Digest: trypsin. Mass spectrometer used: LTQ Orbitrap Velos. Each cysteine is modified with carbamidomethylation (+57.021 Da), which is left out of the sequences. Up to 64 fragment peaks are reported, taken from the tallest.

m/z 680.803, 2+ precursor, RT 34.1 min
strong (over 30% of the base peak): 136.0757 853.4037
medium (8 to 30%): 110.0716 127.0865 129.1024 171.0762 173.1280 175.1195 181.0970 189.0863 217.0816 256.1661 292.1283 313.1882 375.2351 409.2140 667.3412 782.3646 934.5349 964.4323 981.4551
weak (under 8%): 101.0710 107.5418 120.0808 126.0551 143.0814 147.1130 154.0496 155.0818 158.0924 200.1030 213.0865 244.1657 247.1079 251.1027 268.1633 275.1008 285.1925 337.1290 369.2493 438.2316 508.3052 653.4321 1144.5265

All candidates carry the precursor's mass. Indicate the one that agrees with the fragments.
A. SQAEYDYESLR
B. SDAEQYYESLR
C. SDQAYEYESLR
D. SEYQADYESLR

It is D, SEYQADYESLR. The counts of b and y ions that match are 4 for A, 3 for B, 3 for C and 8 for D.

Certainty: high
Fragment ions:
mz,ion
101.0710,immonium Q
136.0757,immonium Y
158.0924,y1-NH3
175.1195,y1
189.0863,a2
200.1030,int(QA)
217.0816,b2
292.1283,int(YQ)
375.2351,y3
667.3412,y5
782.3646,y6
853.4037,y7
964.4323,y8-NH3
981.4551,y8
1144.5265,y9